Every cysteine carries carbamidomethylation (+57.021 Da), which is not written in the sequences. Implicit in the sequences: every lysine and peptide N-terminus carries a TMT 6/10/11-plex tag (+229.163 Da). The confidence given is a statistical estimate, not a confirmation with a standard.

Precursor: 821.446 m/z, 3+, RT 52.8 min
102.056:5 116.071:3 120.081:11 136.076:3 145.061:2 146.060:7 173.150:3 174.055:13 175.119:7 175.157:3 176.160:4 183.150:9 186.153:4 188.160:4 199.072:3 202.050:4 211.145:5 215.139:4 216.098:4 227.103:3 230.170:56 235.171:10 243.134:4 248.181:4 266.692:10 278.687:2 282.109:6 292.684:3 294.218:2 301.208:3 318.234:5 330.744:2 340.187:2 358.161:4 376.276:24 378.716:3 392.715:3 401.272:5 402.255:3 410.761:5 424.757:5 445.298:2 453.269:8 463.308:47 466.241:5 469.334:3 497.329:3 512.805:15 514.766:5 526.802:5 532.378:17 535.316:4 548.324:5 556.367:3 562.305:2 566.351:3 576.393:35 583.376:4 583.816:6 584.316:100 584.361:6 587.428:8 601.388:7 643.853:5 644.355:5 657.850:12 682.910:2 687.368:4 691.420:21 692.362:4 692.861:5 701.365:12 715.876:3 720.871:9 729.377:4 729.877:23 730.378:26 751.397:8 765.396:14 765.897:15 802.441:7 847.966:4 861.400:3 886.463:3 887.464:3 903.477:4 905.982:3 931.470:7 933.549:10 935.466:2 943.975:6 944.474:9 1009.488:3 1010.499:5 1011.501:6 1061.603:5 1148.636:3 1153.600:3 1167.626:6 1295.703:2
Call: KTCGFDFSGALEDISK (near certain)
Chemical formula: C101[13C]12H179N22[15N]3O33S
Theoretical neutral mass: 2461.3131 Da
Cleavages seen: 13 of 15
Cleavage: one end was not made by the enzyme
Fragment ions: E immonium 102.056, F immonium 120.081, int(SG) 145.061, int(LE-CO) 215.139, int(SGA) 216.098, tag ion 230.170, int(LE) 243.134, b_1(2+) 294.218, int(LED) 358.161, y_1 376.276, b_3(2+) 424.757, y_2-H2O 445.298, b_4(2+) 453.269, y_2 463.308, b_5(2+) 526.802, y_3 576.393, b_6(2+) 584.316, b_1 587.428, b_7(2+) 657.850, y_4 691.420, b_8-H2O(2+) 692.362, b_8-H2O(2+) iso1 692.861, b_8(2+) 701.365, b_9-H2O(2+) 720.871, b_9(2+) 729.877, b_9(2+) iso1 730.378, b_10(2+) 765.396, b_10(2+) iso1 765.897, b_12(2+) 886.463, y_6 933.549, b_13-NH3(2+) 935.466, b_13(2+) 943.975, b_13(2+) iso1 944.474, y_8 1061.603, y_9 1148.636, b_6 1167.626, y_10 1295.703

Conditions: The sample material stems from Mus musculus. The sample: strain: C57BL/6 background; material: tibialis anterior muscle; health: mixed: healthy and Duchenne muscular dystrophy models; time: 16 weeks of age; multiplexed genotypes: wild type, mdx, mdx52 (3 mice each); fraction: IEF fraction 55. Proteins were proteolysed with trypsin. Precursors were fragmented using HCD; instrument: Q Exactive.